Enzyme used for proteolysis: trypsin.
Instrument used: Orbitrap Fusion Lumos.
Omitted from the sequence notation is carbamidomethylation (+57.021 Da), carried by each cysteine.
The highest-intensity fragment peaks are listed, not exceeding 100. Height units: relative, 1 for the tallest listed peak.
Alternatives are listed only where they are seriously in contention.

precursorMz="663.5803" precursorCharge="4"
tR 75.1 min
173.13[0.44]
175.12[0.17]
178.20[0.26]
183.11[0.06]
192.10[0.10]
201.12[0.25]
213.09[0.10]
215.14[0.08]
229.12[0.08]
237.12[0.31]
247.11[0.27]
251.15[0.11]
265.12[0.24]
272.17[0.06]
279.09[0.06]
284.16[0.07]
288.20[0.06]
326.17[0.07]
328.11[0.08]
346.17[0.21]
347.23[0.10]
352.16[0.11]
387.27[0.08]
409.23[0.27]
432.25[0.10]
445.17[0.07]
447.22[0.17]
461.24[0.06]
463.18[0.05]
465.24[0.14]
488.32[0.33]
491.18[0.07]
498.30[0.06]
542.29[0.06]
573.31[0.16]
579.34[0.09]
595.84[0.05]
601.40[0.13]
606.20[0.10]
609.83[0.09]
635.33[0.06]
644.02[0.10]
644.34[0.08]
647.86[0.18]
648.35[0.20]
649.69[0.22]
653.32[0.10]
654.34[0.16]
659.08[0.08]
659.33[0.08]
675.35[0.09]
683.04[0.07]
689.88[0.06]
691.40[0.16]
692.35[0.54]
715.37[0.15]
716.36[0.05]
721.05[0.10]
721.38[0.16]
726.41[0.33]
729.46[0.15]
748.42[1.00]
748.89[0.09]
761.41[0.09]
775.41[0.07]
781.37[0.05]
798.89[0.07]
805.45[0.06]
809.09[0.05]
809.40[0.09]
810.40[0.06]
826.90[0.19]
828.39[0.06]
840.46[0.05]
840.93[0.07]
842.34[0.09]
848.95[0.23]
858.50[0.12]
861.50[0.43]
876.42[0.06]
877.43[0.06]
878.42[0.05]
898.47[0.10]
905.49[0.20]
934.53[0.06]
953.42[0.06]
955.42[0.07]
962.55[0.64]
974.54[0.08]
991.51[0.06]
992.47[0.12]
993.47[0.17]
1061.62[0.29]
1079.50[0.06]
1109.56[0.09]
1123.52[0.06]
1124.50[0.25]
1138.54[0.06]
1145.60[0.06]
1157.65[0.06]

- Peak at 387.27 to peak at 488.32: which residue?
  For a gap of 101.05, the match is threonine (T), with residue mass 101.05.

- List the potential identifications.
  1. [Gln->pyro-Glu]-QDTYDVHLSLSDHGNKEQLTVIR (secure, 99%)

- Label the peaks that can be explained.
  175.12: y1; 288.20: y2; 328.11: b3; 352.16: internal DVH; 387.27: y3; 432.25: y11+++; 463.18: a4; 488.32: y4; 491.18: b4; 579.34: y10++; 601.40: y5; 606.20: b5; 647.86: y11++; 649.69: y17+++; 659.08: p-H2O++++; 659.33: p-NH3++++; 721.05: y19+++; 721.38: y19+++ isotope; 729.46: y6; 748.89: y13++; 775.41: y20+++; 805.45: y14++; 809.09: y21+++; 842.34: b7; 848.95: y15++; 858.50: y7; 905.49: y16++; 953.42: b17-NH3++; 955.42: b8; 1124.50: b20-NH3++; 1157.65: y10
Likely interfering peptide: YTVTLGGTSVTVK, charge 2, m/z 663.37; its peaks: 265.12: b2; 347.23: y3; 465.24: b4; 691.40: y7; 748.42: y8; 861.50: y9; 962.55: y10; 1061.62: y11